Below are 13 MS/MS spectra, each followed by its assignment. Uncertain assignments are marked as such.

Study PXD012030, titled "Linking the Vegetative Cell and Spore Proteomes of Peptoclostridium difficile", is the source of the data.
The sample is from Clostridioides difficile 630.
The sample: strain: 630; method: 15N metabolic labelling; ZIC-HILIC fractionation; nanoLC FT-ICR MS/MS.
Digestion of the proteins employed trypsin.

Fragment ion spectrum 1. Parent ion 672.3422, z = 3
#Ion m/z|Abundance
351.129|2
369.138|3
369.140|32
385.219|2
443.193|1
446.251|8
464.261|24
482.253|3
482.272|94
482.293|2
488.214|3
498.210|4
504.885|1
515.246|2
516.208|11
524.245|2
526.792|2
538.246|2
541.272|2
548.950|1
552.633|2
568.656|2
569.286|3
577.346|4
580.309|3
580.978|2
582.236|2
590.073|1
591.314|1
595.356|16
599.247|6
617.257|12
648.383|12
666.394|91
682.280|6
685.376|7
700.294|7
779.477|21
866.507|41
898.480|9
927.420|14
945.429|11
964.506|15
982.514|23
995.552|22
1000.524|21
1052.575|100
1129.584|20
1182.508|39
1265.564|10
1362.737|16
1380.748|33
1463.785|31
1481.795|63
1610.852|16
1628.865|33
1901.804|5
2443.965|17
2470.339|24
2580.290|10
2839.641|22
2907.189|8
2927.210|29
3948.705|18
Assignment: EEQFTTNLGESIAIPHTK (0.99)
Modifications: none
Precursor error: +2.0 ppm
Matched intensity: 66%
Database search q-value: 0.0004
Species: Clostridioides difficile
Fragment annotation: 369.140: b3-H2O; 385.219: y3; 464.261: y4-H2O; 482.272: y4; 516.208: b4-H2O; 526.792: y10++; 577.346: y5-H2O; 595.356: y5; 617.257: b5-H2O; 648.383: y6-H2O; 666.394: y6; 779.477: y7; 866.507: y8; 945.429: b8-H2O; 995.552: y9; 1052.575: y10; 1362.737: y13-H2O; 1380.748: y13; 1463.785: y14-H2O; 1481.795: y14; 1610.852: y15-H2O; 1628.865: y15

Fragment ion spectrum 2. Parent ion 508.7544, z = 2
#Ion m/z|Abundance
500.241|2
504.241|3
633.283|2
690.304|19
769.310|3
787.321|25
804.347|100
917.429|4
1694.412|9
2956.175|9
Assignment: VLNGEEEAR (0.99)
Modifications: none
Precursor error: +0.8 ppm
Matched intensity: 89%
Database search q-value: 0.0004
Species: Clostridioides difficile
Fragment annotation: 500.241: parent-NH3++; 504.241: y4; 633.283: y5; 690.304: y6; 787.321: y7-NH3; 804.347: y7; 917.429: y8

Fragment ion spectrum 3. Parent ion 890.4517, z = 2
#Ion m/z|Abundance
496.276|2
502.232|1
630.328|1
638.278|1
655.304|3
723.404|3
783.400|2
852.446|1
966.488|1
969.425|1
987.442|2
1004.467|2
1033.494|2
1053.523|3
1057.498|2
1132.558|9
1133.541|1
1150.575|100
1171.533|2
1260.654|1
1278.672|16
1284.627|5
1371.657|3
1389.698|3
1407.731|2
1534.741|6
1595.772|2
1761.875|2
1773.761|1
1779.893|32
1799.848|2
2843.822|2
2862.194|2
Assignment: ALGMEKPSNENISYVK (0.99)
Modifications: none
Precursor error: +0.9 ppm
Matched intensity: 88%
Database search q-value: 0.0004
Species: Clostridioides difficile
Fragment annotation: 496.276: y4; 502.232: b5; 630.328: b6; 655.304: internal-PSNENI; 723.404: y6; 852.446: y7; 966.488: y8; 1053.523: y9; 1057.498: b10; 1132.558: y10-H2O; 1133.541: y10-NH3; 1150.575: y10; 1171.533: b11; 1260.654: y11-H2O; 1278.672: y11; 1284.627: b12; 1371.657: b13; 1389.698: y12-H2O; 1595.772: y14; 1779.893: parent

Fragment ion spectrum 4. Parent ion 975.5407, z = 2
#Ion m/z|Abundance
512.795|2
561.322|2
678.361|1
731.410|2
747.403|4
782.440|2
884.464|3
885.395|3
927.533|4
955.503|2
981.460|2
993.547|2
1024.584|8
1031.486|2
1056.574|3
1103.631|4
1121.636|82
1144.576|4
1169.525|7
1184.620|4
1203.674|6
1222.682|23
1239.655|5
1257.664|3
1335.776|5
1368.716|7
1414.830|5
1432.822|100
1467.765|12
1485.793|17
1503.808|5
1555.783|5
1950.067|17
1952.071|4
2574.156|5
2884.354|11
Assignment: DAIALVLEAVAHPEFGAVK (0.60)
Fragment annotation: 747.403: y7; 884.464: y8; 955.503: y9; 1203.674: b12; 1950.067: parent

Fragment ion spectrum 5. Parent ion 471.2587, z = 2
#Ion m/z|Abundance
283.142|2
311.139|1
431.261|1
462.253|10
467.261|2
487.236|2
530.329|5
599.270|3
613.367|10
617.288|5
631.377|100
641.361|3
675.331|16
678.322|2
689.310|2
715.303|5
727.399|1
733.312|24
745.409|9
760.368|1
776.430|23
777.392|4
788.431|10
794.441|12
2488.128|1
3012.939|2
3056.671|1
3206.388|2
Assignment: FYTVNAVK (0.99)
Modifications: none
Precursor error: +1.1 ppm
Matched intensity: 65%
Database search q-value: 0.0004
Species: Clostridioides difficile
Fragment annotation: 283.142: a2; 311.139: b2; 431.261: y4; 462.253: parent-H2O++; 530.329: y5; 613.367: y6-H2O; 631.377: y6; 678.322: b6-H2O; 776.430: y7-H2O; 777.392: b7-H2O; 794.441: y7

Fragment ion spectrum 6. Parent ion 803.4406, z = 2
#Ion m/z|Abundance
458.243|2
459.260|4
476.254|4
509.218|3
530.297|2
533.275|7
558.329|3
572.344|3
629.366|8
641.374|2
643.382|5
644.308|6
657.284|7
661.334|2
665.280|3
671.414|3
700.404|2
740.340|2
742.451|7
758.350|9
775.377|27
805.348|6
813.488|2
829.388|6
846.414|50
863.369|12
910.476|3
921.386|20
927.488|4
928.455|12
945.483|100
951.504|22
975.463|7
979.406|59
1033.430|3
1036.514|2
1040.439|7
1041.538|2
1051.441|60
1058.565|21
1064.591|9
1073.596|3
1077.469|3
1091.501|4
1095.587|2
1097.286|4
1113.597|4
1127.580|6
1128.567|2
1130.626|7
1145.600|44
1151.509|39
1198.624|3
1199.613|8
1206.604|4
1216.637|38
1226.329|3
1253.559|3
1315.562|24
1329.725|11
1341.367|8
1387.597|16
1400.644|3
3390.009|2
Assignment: LYIASIVANQGPTMK (0.99)
Modifications: none
Precursor error: +4.4 ppm
Matched intensity: 51%
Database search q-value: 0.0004
Species: Clostridioides difficile
Fragment annotation: 458.243: y4-H2O; 476.254: y4; 530.297: b5-H2O; 533.275: y5; 643.382: b6-H2O; 644.308: y6-NH3; 661.334: y6; 742.451: b7-H2O; 758.350: y7-NH3; 775.377: y7; 813.488: b8-H2O; 829.388: y8-NH3; 846.414: y8; 928.455: y9-NH3; 945.483: y9; 1041.538: y10-NH3; 1058.565: y10; 1073.596: b10; 1113.597: b11-NH3; 1127.580: y11-H2O; 1128.567: y11-NH3; 1130.626: b11; 1145.600: y11; 1198.624: y12-H2O; 1199.613: y12-NH3; 1216.637: y12; 1329.725: y13

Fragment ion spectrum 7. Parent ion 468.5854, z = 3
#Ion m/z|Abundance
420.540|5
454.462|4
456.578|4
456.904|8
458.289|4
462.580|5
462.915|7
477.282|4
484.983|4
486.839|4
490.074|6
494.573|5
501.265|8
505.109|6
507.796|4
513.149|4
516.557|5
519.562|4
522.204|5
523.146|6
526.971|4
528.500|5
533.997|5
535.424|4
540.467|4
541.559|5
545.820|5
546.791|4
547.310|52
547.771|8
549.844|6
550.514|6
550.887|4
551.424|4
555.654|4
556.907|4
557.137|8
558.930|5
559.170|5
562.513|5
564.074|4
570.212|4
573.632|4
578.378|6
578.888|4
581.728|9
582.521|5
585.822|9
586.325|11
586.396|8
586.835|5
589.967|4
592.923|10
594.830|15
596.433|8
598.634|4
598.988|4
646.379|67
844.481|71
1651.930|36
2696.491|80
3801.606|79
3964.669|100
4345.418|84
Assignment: TNSKEPTVSEIAK (0.90)
Modifications: none
Precursor error: +2.8 ppm
Matched intensity: 27%
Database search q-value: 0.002
Species: Clostridioides difficile
Fragment annotation: 462.580: parent-H2O+++; 462.915: parent-NH3+++; 547.310: y5; 585.822: y11-H2O++; 586.325: y11-NH3++; 594.830: y11++; 646.379: y6; 844.481: y8

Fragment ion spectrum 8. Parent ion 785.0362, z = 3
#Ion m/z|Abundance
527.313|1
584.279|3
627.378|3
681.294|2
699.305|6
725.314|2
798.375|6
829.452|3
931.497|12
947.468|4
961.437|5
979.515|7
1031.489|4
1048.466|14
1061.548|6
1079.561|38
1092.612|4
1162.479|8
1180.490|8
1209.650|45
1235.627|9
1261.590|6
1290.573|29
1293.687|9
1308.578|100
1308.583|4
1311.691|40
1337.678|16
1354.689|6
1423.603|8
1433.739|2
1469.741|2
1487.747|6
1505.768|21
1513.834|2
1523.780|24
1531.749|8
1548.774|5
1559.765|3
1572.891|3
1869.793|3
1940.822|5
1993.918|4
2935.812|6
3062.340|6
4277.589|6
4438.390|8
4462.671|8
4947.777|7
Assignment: VITVASSNSADPYSYVDNGEHK (0.90)
Modifications: none
Precursor error: -0.1 ppm
Matched intensity: 16%
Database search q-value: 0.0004
Species: Clostridioides difficile
Fragment annotation: 584.279: y5; 681.294: y6-H2O; 699.305: y6; 798.375: y7; 961.437: y8; 1048.466: y9; 1290.573: y11-H2O; 1308.583: y11; 1423.603: y12; 1869.793: y17; 1940.822: y18

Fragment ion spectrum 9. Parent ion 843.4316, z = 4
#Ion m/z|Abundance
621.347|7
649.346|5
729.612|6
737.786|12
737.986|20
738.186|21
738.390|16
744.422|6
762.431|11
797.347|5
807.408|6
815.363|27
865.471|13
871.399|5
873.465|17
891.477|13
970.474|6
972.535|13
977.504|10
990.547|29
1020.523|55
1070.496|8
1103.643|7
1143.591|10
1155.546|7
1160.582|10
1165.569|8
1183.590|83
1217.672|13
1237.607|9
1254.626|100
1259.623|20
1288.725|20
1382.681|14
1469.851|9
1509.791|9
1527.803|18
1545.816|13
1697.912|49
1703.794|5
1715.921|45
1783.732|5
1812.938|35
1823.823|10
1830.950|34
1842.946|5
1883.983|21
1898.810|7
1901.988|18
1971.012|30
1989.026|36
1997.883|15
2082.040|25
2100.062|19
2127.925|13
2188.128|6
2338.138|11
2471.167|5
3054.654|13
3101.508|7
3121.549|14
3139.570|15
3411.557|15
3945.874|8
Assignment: NVVLVDHNEYAQSADGIEQANIVEIIDHHK (0.90)
Modifications: none
Precursor error: +11.4 ppm
Matched intensity: 66%
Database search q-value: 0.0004
Species: Clostridioides difficile
Fragment annotation: 649.346: y5; 744.422: y6-H2O; 762.431: y6; 873.465: b8-H2O; 891.477: b8; 972.535: y8-H2O; 990.547: y8; 1020.523: b9; 1103.643: y9; 1165.569: b10-H2O; 1183.590: b10; 1217.672: y10; 1237.607: b11-NH3; 1254.626: b11; 1288.725: y11; 1382.681: b12; 1527.803: y13-H2O; 1545.816: y13; 1697.912: y15-H2O; 1715.921: y15; 1812.938: y16-H2O; 1830.950: y16; 1883.983: y17-H2O; 1901.988: y17; 1971.012: y18-H2O; 1989.026: y18; 2100.062: y19-NH3; 2188.128: y20; 3139.570: y28-H2O

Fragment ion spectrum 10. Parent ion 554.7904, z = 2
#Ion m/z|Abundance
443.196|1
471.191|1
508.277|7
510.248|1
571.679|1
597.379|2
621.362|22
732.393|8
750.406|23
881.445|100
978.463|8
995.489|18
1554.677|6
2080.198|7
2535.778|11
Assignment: LNMEIFVDK (0.99)
Modifications: none
Precursor error: +2.5 ppm
Matched intensity: 87%
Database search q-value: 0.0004
Species: Clostridioides difficile
Fragment annotation: 471.191: b4-NH3; 508.277: y4; 621.362: y5; 732.393: y6-H2O; 750.406: y6; 881.445: y7; 978.463: y8-NH3; 995.489: y8

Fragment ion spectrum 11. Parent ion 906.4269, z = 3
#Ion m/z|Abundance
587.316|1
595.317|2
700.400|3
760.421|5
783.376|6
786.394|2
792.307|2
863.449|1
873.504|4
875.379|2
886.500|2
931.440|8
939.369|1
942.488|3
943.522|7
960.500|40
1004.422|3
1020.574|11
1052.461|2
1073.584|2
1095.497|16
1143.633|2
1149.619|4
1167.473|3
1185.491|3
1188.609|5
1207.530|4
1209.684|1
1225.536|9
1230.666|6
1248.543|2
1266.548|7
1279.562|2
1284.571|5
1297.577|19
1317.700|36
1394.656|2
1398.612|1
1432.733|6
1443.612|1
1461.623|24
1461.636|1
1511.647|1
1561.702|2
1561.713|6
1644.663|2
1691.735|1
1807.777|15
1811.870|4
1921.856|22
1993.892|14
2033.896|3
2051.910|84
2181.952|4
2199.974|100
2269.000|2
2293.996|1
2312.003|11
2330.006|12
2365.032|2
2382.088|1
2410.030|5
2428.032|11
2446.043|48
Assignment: EGYTIDDVEYVNMDIPSAASALESK (0.90)
Modifications: none
Precursor error: +6.0 ppm
Matched intensity: 13%
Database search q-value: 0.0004
Species: Clostridioides difficile
Fragment annotation: 863.449: y9; 875.379: b8-H2O; 942.488: y10-H2O; 960.500: y10; 1004.422: b9-H2O; 1073.584: y11; 1167.473: b10-H2O; 1185.491: b10; 1188.609: y12; 1266.548: b11-H2O; 1284.571: b11; 1398.612: b12; 1511.647: b13-H2O; 1644.663: b14

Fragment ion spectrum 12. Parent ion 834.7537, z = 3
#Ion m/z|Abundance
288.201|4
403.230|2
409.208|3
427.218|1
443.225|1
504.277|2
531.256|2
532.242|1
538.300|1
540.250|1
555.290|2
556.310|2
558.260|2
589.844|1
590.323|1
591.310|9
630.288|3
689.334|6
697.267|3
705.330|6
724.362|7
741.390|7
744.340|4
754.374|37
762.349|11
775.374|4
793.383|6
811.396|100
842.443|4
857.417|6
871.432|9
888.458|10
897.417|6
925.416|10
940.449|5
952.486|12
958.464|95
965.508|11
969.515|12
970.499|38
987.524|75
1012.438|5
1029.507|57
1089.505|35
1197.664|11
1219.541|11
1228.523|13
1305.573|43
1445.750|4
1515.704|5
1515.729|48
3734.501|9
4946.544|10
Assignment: SGAQVINAFVPLSEMFGYSTDLR (0.99)
Modifications: none
Precursor error: +5.3 ppm
Matched intensity: 68%
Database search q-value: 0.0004
Species: Clostridioides difficile
Fragment annotation: 288.201: y2; 403.230: y3; 427.218: internal-PLSE; 443.225: b5; 504.277: y4; 538.300: b6-H2O; 556.310: b6; 558.260: internal-PLSEM; 591.310: y5; 705.330: internal-PLSEMF; 724.362: b8-NH3; 741.390: b8; 754.374: y6; 793.383: y7-H2O; 811.396: y7; 871.432: b9-NH3; 888.458: b9; 940.449: y8-H2O; 958.464: y8; 969.515: b10-H2O; 970.499: b10-NH3; 987.524: b10; 1089.505: y9; 1197.664: b12; 1305.573: y11; 1515.704: y13

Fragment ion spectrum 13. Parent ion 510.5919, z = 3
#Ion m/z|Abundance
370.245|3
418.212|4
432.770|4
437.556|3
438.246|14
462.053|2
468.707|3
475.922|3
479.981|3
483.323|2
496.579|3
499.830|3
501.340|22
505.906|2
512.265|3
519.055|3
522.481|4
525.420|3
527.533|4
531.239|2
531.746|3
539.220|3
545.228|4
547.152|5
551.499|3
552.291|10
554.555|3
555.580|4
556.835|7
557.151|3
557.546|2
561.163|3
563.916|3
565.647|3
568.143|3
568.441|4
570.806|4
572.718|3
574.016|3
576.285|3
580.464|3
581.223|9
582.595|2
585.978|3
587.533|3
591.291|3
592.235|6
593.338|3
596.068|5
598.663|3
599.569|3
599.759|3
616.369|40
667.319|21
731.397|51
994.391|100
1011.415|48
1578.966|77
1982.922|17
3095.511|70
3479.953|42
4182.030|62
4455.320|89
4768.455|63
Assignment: EGIRNDNDDIQIK (0.90)
Modifications: none
Precursor error: +3.7 ppm
Matched intensity: 24%
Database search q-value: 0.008
Species: Clostridioides difficile
Fragment annotation: 370.245: y3-H2O; 438.246: b4-H2O; 501.340: y4; 552.291: b5-H2O; 616.369: y5; 667.319: b6-H2O; 731.397: y6; 1011.415: b9-H2O